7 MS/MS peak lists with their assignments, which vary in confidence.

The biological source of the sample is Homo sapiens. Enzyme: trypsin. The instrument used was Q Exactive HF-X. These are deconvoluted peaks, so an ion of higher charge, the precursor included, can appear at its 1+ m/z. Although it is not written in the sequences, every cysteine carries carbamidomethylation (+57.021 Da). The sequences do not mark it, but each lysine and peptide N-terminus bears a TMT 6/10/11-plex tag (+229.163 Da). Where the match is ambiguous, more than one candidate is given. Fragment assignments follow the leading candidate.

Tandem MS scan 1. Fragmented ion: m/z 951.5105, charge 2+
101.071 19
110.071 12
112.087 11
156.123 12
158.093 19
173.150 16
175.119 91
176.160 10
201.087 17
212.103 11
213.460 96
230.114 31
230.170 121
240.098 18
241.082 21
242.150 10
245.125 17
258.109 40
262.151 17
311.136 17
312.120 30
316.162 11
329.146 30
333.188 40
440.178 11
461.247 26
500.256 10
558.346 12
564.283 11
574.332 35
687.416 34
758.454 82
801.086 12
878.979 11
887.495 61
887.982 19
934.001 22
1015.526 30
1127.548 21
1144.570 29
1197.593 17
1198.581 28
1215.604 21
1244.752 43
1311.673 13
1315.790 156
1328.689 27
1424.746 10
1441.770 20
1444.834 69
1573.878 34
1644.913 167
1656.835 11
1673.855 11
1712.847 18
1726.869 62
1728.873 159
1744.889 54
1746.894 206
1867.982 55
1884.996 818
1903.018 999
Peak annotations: none
ID: no confident match

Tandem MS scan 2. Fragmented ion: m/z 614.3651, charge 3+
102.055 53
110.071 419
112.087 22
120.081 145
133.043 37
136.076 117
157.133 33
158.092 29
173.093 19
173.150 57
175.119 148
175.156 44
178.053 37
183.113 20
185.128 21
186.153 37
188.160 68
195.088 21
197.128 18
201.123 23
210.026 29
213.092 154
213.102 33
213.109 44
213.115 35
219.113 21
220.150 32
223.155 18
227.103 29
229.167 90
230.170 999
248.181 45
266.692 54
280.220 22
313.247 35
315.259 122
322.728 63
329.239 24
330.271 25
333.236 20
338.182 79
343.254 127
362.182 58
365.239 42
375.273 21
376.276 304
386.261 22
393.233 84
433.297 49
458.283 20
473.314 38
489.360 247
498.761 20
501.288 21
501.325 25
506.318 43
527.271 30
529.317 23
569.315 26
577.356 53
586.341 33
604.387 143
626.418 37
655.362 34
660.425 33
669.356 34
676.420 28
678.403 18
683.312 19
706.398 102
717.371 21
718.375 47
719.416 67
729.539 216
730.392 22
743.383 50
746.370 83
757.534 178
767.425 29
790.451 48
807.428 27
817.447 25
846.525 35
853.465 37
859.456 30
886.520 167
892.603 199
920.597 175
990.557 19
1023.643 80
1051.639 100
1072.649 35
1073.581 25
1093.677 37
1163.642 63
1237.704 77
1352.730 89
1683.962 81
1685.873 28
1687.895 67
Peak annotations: none
ID: not identified

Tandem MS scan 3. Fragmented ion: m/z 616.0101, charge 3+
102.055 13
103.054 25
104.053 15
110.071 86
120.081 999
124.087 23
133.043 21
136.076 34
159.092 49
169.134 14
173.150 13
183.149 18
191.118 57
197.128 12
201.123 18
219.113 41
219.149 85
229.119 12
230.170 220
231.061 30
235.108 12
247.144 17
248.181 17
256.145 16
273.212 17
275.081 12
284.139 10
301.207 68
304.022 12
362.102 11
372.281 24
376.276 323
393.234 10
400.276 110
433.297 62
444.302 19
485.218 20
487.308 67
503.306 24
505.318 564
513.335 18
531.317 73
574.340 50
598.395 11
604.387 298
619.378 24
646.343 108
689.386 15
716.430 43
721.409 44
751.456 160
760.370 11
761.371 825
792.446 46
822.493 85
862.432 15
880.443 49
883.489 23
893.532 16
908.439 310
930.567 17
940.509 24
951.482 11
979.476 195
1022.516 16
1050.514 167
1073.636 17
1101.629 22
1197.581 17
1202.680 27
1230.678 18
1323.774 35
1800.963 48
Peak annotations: none
ID: no peptide assigned

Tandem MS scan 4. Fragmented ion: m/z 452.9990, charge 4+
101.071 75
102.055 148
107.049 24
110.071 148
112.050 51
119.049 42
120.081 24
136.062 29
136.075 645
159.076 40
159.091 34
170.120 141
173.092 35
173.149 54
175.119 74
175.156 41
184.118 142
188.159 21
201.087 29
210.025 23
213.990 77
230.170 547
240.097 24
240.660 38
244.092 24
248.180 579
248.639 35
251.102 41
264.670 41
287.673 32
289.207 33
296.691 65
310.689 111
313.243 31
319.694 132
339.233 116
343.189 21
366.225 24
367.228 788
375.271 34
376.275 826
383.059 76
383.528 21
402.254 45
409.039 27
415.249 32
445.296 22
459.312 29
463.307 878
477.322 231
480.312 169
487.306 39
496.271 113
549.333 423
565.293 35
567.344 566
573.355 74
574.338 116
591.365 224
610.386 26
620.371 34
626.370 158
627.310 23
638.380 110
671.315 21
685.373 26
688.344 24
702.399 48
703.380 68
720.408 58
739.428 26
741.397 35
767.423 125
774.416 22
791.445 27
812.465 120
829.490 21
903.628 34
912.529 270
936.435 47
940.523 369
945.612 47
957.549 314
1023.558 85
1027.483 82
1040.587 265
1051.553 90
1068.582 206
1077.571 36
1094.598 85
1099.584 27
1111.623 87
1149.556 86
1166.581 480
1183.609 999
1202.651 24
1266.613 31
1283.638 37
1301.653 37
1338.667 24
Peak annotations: none
ID: no reliable match

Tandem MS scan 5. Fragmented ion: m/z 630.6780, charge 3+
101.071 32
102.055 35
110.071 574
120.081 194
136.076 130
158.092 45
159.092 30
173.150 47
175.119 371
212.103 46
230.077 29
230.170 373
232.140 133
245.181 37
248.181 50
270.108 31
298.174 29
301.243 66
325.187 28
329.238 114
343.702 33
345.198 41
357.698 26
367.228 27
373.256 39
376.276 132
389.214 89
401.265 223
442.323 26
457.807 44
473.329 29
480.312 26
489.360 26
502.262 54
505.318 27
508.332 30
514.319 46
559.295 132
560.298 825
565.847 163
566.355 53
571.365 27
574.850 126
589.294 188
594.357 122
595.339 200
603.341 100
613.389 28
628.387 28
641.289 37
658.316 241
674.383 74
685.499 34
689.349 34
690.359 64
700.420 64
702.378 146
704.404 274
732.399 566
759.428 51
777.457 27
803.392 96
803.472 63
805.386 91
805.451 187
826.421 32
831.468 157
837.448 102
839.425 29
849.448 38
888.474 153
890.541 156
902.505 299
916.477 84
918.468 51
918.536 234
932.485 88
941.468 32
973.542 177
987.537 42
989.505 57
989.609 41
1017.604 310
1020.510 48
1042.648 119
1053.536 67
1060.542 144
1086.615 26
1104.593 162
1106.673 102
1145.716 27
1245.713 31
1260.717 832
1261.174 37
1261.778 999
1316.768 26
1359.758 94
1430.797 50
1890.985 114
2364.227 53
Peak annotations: none
ID: no peptide assigned

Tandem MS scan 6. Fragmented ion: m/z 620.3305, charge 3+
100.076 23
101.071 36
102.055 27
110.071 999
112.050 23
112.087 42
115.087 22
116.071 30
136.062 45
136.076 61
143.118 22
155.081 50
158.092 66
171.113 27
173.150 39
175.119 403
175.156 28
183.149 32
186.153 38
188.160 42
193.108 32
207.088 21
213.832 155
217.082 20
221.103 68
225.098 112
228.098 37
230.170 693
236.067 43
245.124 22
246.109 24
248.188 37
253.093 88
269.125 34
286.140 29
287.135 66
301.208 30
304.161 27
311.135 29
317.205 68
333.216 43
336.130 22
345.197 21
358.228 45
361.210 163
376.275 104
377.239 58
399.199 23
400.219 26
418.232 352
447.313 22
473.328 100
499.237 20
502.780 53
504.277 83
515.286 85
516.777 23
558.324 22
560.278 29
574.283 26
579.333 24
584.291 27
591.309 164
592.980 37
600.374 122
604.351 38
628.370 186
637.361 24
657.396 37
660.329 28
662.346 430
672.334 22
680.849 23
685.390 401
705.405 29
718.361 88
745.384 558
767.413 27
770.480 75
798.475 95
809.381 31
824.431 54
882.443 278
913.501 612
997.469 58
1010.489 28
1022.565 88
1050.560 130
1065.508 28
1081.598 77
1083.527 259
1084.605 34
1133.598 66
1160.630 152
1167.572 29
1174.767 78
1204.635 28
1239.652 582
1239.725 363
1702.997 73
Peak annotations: none
ID: no reliable match

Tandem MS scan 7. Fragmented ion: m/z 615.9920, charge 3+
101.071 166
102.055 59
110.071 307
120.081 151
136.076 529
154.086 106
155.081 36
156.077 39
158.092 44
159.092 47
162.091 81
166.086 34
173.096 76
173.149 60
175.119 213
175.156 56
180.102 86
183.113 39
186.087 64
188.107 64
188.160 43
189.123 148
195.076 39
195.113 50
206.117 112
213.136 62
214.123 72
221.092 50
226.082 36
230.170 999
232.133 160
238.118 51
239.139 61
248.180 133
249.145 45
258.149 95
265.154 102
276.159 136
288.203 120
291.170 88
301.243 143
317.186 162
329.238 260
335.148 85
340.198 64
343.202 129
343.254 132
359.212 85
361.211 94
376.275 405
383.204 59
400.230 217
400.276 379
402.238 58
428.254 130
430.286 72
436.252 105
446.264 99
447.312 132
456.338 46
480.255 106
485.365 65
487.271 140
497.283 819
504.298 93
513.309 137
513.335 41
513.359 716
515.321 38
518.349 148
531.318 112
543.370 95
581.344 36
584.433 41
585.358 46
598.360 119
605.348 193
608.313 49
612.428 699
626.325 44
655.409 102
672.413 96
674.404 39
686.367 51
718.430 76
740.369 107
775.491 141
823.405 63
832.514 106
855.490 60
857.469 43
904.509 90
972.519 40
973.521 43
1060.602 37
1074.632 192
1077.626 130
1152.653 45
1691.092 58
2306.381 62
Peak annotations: none
ID: no peptide assigned